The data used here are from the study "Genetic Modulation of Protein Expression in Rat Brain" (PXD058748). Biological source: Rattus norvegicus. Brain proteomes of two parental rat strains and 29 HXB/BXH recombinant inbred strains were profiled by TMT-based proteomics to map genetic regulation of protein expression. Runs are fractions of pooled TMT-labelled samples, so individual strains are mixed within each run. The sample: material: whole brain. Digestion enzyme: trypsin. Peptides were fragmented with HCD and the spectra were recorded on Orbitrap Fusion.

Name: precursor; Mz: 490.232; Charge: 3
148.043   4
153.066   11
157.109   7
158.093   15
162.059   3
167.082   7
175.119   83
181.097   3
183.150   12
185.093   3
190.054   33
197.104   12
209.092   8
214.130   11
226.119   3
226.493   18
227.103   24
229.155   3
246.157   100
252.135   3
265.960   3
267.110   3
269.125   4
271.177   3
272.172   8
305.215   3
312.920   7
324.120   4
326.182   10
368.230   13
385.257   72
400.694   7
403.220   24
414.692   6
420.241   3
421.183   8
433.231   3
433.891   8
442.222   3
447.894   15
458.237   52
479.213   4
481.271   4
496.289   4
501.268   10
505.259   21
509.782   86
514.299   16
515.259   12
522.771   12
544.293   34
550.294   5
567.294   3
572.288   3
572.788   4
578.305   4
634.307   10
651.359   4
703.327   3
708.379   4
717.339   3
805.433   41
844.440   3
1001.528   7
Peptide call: [Acetyl]-M[Oxidation]M[Oxidation]NGRPGHEPLR
Match probability: 99%
Mods: acetylation on the N-terminus, oxidation on M1 and oxidation on M2
Elemental formula: C59H97N21O19S2
Share of listed intensity explained: 54%
Bonds covered: 9 of 11
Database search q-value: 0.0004
Protein: NADH dehydrogenase [ubiquinone] 1 subunit C2 (Ndufc2, A6I691)
Location: 1-12
Fragment annotation:
ion	m/z
y9 2+	509.782
y1	175.119
y3	385.257
y7	805.433
b1	190.054
internal-EP	227.103
y7 2+	403.220
y4	514.299
y1-NH3	158.093
y3-NH3	368.230
internal-GR	214.130
y9-NH3 2+	501.268
y5 2+	326.182
internal-EP-H2O	209.092
internal-PGHE	421.183
y1-H2O	157.109
y9-NH3	1001.528
y4-H2O	496.289
b5-NH3 2+	324.120
y8 2+	481.271
y6	708.379
y5	651.359
y2-NH3	271.177
internal-HE	267.110
a1	162.059